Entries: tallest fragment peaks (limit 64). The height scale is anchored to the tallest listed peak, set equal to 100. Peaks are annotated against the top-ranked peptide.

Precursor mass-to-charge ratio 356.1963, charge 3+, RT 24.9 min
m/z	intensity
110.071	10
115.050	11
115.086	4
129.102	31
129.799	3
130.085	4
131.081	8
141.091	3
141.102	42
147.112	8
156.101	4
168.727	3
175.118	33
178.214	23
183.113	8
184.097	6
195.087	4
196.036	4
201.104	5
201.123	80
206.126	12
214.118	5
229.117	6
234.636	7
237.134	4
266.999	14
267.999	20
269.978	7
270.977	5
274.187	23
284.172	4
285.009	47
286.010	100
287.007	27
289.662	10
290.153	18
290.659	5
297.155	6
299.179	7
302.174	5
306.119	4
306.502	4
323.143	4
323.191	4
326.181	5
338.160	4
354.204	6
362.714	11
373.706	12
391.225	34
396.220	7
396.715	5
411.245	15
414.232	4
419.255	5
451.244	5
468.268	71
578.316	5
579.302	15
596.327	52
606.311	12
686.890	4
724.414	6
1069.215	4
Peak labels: y(1) +R (175.118), y(2) +V (274.187), y(3) +H (411.245), y(3) 2+ (206.126), y(4) +G (468.268), y(4) 2+ (234.636), y(5) +Q (596.327), b(2) +DL (229.117), y(4)-NH3 (451.244), y(5)-NH3 (579.302), y(5)-NH3 2+ (290.153), a(2) (201.123), int(QGH) (323.143), H immonium (110.071)
Possible identities:
#1 DLK[GG]QGHVR (prob. 0.99)
PTMs: a diglycine remnant of ubiquitin on K3
Formula: C44H75N17O14
Precursor error: -0.8 ppm
Cleavages seen: 6 of 7
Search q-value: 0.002
Species: Homo sapiens
Precursor neutral mass: 1065.567 Da

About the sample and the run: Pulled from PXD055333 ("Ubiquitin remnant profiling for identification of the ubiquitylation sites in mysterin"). Sample source (organism): Homo sapiens. Sample conditions: strain: HEK293T; material: cells; genotype: mysterin RING finger and ATPase mutant (H4014N/K2426A/K2775A) overexpression; extract: K-ε-GG ubiquitin remnant peptide enrichment. Peptides were generated by digestion with trypsin. The spectra come from Orbitrap Fusion Lumos, and fragmentation was by HCD.